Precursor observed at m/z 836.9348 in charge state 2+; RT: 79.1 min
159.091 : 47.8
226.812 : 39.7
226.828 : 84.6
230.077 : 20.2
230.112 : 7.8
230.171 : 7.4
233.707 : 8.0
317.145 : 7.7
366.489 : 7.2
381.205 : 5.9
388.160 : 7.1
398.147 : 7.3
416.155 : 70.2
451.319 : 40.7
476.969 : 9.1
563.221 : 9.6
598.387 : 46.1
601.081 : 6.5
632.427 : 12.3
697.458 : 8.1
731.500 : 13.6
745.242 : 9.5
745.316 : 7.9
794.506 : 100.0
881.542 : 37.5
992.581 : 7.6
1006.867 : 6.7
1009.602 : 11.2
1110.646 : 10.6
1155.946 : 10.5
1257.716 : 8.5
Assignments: y1 451.32 | y2 598.39 | y3 697.46 | y4 794.51 | y5 881.54 | y6 1009.60 | y7 1110.65 | y8 1257.72 | b2 230.08 | b3 416.16 | b4 563.22 | y6-NH3 992.58 | b3-H2O 398.15 | a3 388.16 | int TQ 230.11 | int TQS 317.15 | imm W 159.09
Hits: {"NDWFTQSPVFK(+304.21)": 0.99}
Mods: a TMTpro tag on K11
Error: -1.9 ppm
Share of listed intensity explained: 66%
Cleavages seen: 9 of 10
Source protein: Uncharacterized protein (Bd1319, Q6MND9)
Taxon: Bdellovibrio bacteriovorus
Residues whose order the peaks leave open: N1-D2

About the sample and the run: Protease: trypsin. Instrument of acquisition: Orbitrap Fusion Lumos.